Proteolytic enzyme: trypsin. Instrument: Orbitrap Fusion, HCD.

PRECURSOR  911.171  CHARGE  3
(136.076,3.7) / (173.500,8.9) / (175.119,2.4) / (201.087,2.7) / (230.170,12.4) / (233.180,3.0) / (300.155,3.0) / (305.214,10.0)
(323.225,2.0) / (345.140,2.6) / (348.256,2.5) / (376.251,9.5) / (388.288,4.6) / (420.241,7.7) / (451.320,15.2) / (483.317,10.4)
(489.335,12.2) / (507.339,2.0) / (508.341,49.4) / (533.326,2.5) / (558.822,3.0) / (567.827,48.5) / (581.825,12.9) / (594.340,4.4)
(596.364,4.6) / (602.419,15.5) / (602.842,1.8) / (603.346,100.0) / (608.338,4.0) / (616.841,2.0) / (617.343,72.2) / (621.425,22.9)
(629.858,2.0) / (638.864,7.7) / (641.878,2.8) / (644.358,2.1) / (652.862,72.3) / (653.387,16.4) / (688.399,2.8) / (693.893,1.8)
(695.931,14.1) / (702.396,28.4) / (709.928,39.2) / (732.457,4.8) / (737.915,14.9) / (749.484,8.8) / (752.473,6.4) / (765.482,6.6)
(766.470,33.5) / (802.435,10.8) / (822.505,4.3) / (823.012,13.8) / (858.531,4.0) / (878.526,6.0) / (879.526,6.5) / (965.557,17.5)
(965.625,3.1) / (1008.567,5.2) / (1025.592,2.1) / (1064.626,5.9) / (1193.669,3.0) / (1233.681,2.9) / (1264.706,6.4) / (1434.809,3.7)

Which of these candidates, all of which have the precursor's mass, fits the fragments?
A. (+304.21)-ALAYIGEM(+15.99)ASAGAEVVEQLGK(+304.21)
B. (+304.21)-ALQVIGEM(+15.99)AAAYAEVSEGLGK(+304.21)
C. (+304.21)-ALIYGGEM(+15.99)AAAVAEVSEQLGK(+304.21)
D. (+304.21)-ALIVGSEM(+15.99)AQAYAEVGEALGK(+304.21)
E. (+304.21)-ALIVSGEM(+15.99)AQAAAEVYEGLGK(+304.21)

C, i.e. (+304.21)-ALIYGGEM(+15.99)AAAVAEVSEQLGK(+304.21). Number of matched b and y ions: 9 for A, 7 for B, 17 for C, 7 for D and 6 for E.

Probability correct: 90%
Annotation:
136.076,imm Y
300.155,int(VAE)
305.214,intact tag
345.140,int(SEQ)
348.256,a(1)
376.251,b(1)
451.320,y(1)
489.335,b(2)
508.341,y(2)
602.419,b(3)
621.425,y(3)
732.457,y(4)-NH3
749.484,y(4)
765.482,b(4)
822.505,b(5)
878.526,y(5)
879.526,b(6)
965.557,y(6)
1008.567,b(7)
1064.626,y(7)
1193.669,y(8)
1233.681,b(10)-CH4SO
1264.706,y(9)
1434.809,y(11)